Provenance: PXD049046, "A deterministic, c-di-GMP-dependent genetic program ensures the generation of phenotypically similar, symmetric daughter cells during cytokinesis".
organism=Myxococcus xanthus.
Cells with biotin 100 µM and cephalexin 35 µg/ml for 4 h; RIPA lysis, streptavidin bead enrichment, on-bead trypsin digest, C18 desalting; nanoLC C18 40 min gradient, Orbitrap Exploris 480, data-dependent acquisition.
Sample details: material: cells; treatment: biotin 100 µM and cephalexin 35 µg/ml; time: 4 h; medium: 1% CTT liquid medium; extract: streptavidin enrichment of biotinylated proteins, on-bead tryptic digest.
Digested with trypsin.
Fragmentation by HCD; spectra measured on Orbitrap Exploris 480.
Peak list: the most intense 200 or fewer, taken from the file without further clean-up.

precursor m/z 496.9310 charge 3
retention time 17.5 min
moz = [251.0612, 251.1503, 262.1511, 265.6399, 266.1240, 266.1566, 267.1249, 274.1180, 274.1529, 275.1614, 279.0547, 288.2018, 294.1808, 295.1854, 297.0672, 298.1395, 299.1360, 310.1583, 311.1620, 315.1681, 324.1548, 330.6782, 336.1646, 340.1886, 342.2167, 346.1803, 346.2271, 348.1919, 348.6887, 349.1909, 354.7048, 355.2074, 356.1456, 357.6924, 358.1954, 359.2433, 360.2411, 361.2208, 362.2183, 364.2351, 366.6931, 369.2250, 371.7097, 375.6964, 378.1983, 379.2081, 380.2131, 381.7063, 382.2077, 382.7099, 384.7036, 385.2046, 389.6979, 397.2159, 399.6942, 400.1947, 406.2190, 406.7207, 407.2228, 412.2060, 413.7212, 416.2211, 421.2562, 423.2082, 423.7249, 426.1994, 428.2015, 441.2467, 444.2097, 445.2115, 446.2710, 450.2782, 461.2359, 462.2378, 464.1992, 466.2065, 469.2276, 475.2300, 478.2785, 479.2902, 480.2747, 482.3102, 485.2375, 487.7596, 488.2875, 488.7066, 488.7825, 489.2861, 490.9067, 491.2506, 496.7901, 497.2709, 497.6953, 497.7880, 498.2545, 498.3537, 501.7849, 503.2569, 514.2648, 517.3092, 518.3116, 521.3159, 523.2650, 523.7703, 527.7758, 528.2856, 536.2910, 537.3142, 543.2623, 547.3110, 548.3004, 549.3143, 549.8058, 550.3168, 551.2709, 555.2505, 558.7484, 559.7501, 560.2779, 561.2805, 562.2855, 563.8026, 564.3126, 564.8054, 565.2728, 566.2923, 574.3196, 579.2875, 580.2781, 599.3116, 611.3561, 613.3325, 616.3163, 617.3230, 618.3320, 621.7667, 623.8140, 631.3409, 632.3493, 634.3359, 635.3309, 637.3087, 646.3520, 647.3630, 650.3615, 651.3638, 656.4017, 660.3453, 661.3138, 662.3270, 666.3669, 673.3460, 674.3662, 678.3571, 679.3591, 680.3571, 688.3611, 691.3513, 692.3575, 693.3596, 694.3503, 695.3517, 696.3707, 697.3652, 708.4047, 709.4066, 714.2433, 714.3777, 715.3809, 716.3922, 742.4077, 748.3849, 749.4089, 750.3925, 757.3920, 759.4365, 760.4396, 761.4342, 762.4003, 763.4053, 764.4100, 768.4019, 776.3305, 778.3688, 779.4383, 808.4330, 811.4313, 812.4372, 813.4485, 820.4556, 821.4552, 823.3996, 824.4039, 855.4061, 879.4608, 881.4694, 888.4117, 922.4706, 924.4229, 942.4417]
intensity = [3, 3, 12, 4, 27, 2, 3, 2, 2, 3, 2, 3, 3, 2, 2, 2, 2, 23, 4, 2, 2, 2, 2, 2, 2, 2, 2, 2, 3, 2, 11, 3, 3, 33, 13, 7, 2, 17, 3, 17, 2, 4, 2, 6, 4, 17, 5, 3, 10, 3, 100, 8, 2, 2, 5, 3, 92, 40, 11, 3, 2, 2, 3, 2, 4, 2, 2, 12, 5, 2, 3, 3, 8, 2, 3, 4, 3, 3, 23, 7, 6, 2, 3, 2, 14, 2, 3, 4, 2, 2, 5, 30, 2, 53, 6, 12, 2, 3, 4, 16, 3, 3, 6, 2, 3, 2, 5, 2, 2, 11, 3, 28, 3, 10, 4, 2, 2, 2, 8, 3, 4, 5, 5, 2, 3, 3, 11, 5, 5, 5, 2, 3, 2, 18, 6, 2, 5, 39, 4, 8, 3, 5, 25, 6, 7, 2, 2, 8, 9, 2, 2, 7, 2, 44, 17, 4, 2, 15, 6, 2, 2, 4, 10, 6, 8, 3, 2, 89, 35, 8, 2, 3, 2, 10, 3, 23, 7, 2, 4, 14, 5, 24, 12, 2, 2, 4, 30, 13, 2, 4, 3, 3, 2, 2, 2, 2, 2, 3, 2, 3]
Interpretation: HQLVAEPPEELAR, 99%
Mods: none
Calculated mass: 1487.7732 Da
Share of listed intensity explained: 41%
Bond coverage: 9 of 12
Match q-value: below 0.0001
Neutral mass: 1487.771 Da
Stretches of unproven order: H1-Q2, L11-R13
Explained peaks: 406.2190 (y7^2) | 714.3777 (y6) | 678.3571 (b6) | 406.7207 (y7^2 M+1) | 715.3809 (y6 M+1) | 357.6924 (y6^2) | 811.4313 (y7) | 549.3143 (b5) | 266.1240 (b2) | 478.2785 (b4) | 617.3230 (y5) | 379.2081 (b3) | 679.3591 (b6 M+1) | 488.2875 (y4) | 812.4372 (y7 M+1) | 358.1954 (y6^2 M+1) | 407.2228 (y7^2 M+2) | 550.3168 (b5 M+1) | 696.3707 (y6-H2O) | 660.3453 (b6-H2O) | 359.2433 (y3) | 650.3615 (a6) | 618.3320 (y5 M+1) | 380.2131 (b3 M+1) | 599.3116 (y5-H2O) | 489.2861 (y4 M+1) | 680.3571 (b6 M+2) | 469.2276 (int PEEL) | 356.1456 (int PEE) | 922.4706 (y8-H2O) | 521.3159 (a5) | 275.1614 (b5^2) | 348.6887 (y6-H2O^2) | 757.3920 (b7-H2O) | 267.1249 (b2 M+1) | 651.3638 (a6 M+1) | 491.2506 (precursor-NH3^3) | 342.2167 (y3-NH3) | 349.1909 (y6-H2O^2 M+1) | 324.1548 (int EPP) | 266.1566 (b5-H2O^2) | 330.6782 (b6-H2O^2) | 397.2159 (y7-H2O^2) | 298.1395 (int AEP)